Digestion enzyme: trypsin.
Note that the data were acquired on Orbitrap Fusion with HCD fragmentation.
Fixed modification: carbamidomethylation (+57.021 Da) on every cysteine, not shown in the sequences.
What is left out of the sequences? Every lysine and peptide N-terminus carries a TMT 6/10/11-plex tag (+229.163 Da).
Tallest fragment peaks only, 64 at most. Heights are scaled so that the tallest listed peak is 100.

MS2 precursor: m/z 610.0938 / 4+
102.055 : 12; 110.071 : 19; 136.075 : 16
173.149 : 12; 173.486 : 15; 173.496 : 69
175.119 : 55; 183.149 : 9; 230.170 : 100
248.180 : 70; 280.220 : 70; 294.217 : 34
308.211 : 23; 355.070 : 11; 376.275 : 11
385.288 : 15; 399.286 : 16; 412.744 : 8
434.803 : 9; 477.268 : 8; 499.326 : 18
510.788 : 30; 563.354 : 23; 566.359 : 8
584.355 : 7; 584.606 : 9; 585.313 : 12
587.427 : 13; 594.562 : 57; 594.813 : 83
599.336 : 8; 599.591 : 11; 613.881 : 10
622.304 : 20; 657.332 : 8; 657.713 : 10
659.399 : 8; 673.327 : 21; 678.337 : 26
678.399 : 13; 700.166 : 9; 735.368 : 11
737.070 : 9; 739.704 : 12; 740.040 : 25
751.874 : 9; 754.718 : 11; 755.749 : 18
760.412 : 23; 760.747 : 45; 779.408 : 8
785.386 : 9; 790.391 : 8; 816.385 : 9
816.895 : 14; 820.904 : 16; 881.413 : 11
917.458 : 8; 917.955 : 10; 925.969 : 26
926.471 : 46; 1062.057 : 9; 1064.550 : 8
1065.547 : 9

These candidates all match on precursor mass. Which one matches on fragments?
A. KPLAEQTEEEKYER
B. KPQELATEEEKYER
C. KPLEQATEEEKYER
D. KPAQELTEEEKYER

A

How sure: high, 99%
Ions assigned: {"y_1 +R": 175.119, "y_4 2+ +KYE": 412.744, "y_5 2+ +E": 477.268, "y_10 2+": 785.386, "y_11 2+ +A": 820.904, "y_13 2+ +PL": 925.969, "b_1 +K": 587.427, "b_1 2+": 294.217, "b_3 2+ +PL": 399.286, "b_4 2+ +A": 434.803, "b_5 2+ +E": 499.326, "b_6 2+ +Q": 563.354, "b_7 2+ +T": 613.881, "b_8 2+ +E": 678.399, "b_11 3+ +EEK": 657.713, "y_6-H2O": 1064.550, "y_6-NH3": 1065.547, "y_13-NH3 2+": 917.458, "internal-EEKY": 779.408, "imm. E": 102.055, "imm. Y": 136.075, "whole tag": 230.170, "y_13-NH3 2+ 13C": 917.955, "y_13 2+ 13C": 926.471}